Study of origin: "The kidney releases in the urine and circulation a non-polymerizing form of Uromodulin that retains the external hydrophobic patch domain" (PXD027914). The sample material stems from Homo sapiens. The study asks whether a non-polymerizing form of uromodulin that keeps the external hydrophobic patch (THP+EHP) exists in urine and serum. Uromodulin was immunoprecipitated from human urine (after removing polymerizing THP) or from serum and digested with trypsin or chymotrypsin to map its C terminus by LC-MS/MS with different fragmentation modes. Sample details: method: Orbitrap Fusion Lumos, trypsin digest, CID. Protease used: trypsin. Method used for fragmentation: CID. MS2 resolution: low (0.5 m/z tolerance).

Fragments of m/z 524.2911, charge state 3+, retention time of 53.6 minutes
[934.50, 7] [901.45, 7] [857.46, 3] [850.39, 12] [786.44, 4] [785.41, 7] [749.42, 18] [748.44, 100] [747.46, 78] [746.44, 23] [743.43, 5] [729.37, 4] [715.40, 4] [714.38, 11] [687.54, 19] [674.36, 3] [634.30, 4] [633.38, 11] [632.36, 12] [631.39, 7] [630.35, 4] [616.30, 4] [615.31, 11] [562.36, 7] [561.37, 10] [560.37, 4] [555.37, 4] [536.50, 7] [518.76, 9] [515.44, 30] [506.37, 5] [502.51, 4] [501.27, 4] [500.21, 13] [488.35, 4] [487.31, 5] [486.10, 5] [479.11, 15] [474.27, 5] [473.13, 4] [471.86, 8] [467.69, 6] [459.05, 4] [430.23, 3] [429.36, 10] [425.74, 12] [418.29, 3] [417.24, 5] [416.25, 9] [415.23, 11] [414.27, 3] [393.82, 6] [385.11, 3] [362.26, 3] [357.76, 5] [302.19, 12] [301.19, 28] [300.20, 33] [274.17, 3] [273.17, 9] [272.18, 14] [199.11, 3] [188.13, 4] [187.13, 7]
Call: LKYPANVAVDPVER
How sure: 90%
Modified residues: none | Calculated monoisotopic mass: 1569.8515 Da | Mass error: -0.0 ppm | Bond coverage: 6 of 13 | Source protein: Pro-epidermal growth factor (EGF, P01133) | Measured neutral mass: 1569.851 Da | Cleavage: one end was not made by the enzyme | Order not shown by the fragments: K2-N6, P11-R14
Annotated peaks: y4 = 500.21; y5 = 615.31; y6 = 714.38; y7 = 785.41; y13^2 = 729.37; b6 = 687.54; b8 = 857.46; b8^2 = 429.36; b9^2 = 479.11; b10^2 = 536.50; b5-H2O = 555.37; y4 13C = 501.27; y5 13C = 616.30; y6 13C = 715.40